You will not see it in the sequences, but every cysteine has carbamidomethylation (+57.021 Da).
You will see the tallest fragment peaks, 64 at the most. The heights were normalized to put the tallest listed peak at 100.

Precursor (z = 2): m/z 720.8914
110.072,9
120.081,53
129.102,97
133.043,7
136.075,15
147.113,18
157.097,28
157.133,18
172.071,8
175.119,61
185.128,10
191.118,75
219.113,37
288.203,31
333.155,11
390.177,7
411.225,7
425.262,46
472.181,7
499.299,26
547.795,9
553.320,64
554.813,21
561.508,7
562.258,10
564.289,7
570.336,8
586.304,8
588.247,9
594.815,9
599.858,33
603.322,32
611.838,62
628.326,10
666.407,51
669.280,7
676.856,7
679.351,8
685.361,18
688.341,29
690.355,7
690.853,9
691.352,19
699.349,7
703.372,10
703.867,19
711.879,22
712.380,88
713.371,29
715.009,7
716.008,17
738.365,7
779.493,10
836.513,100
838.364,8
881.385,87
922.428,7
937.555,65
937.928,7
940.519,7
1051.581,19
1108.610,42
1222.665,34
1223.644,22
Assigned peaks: y1 +R = 175.12, y2 +L = 288.20, y3 +H = 425.26, y4 +Q = 553.32, y5 +I = 666.41, y6 +L = 779.49, y7 +G = 836.51, y8 +T = 937.56, y10 +GN = 1108.61, y10++ = 554.81, y11 +N = 1222.67, y11++ = 611.84, y12++ +F = 685.36, b2 +AF = 219.11, b3 +N = 333.16, b4 +G = 390.18, y11-NH3++ = 603.32, y12-NH3++ = 676.86, b6-NH3 = 588.25, a2 = 191.12, p-H2O++ = 711.88, p-NH3++ = 712.38, int. NG = 172.07, immonium H = 110.07, immonium F = 120.08
Best match: AFNGNTGLIQHLR (confidence 99%)
PTMs: none | Chemical formula: C63H101N21O18 | Monoisotopic mass: 1439.7633 Da | Species: Homo sapiens | Precursor neutral mass: 1439.768 Da

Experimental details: Taxon: Homo sapiens. Experimental condition: strain: U2OS; treatment: untreated; time: 0 h; extract: His10-SUMO-2 conjugate purification (denaturing). Proteins were proteolysed with trypsin. The data were collected using HCD fragmentation.